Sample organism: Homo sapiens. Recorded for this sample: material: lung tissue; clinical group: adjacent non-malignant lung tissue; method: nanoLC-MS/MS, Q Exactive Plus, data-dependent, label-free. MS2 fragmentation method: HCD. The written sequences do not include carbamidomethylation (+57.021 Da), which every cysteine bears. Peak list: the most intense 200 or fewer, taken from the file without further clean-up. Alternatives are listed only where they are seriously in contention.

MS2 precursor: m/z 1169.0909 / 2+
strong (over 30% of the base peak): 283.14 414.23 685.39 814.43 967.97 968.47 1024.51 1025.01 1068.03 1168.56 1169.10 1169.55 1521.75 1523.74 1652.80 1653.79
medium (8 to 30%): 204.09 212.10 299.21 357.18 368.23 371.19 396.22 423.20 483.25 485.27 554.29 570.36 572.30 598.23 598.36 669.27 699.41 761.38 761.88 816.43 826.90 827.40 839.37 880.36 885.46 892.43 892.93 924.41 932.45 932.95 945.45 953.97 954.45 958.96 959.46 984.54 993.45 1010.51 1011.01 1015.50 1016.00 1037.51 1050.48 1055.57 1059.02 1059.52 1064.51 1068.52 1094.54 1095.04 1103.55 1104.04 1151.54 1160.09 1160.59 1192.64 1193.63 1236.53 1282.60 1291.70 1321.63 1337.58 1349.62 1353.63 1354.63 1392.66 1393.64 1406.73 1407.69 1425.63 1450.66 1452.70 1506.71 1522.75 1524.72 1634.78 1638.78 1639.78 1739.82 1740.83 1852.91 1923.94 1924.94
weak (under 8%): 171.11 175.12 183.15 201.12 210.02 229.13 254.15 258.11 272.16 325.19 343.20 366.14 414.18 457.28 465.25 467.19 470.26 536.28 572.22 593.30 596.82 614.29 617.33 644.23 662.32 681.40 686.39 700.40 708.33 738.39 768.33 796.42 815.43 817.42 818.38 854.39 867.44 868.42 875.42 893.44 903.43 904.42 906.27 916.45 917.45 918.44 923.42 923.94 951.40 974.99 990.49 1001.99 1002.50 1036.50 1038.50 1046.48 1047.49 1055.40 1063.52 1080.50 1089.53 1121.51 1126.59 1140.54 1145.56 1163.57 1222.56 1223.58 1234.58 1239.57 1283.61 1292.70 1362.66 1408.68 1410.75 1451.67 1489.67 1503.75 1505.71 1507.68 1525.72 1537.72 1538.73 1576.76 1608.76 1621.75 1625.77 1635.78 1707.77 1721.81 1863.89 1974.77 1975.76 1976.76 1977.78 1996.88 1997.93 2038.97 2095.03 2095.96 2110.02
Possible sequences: {"KVADALTN(deam)AVAHVDDMPNALSAL": 0.99}
Mods: deamidation on N8; Molecular formula: C100H165N27O35S; Theoretical neutral mass: 2336.1682 Da; Mass error: -0.4 ppm; Backbone bonds with an ion: 21 of 22; Protein: Hemoglobin subunit alpha (HBA1, P69905)
Fragment ions:
967.97	b19 2+
1652.80	b16
1169.10	precursor 2+
1024.51	b20 2+
685.39	y7
968.47	b19 2+ iso1
1025.01	b20 2+ iso1
814.43	b8
1523.74	y15
283.14	PNA internal
1521.75	b15
1068.03	b21 2+
1653.79	b16 iso1
414.23	b4
699.41	b7
932.45	b18 2+
1638.78	y16
1192.64	b12
1094.54	b22-H2O 2+
396.22	b4-H2O
984.54	b10
598.36	b6
1103.55	b22 2+
212.10	PN internal
1291.70	b13
1739.82	y17
1059.02	b21-H2O 2+
826.90	b16 2+
953.97	y19-NH3 2+
1160.09	precursor-H2O 2+
1282.60	y12
1353.63	y13
1059.52	b21-H2O 2+ iso1
1923.94	y19
959.46	b19-H2O 2+ iso1
1639.78	y16 iso1
761.38	b15 2+
1406.73	b14
958.96	b19-H2O 2+
1160.59	precursor-H2O 2+ iso1
816.43	y8
1522.75	b15 iso1
932.95	b18 2+ iso1
1634.78	b16-H2O
1015.50	b20-H2O 2+
1055.57	b11
885.46	b9
1354.63	y13 iso1
483.25	PNALS internal
827.40	b16 2+ iso1
1452.70	y14
1016.00	b20-H2O 2+ iso1
485.27	b5
1740.83	y17 iso1
299.21	b3
570.36	a6
371.19	ADAL internal
554.29	PNALSA internal
1924.94	y19 iso1
357.18	VADA internal
1852.91	y18
761.88	b15 2+ iso1
1506.71	y15-NH3
423.20	AHVD internal
1863.89	b18
1635.78	b16-H2O iso1
1283.61	y12 iso1
1721.81	y17-H2O
2110.02	y21
414.18	MPNA internal
1621.75	y16-NH3
1292.70	b13 iso1
258.11	ADA internal
686.39	y7 iso1
796.42	b8-H2O
467.19	HVDD internal
596.82	b12 2+
918.44	y18-NH3 2+
272.16	y3-H2O
171.11	VA internal
875.42	b17 2+
343.20	ALSA internal
1145.56	y11
923.94	b18-NH3 2+
457.28	a5
1503.75	b15-H2O
2038.97	y20
681.40	b7-H2O
700.40	b7 iso1
815.43	b8 iso1
818.38	b16-NH3 2+
201.12	LS internal
1046.48	y10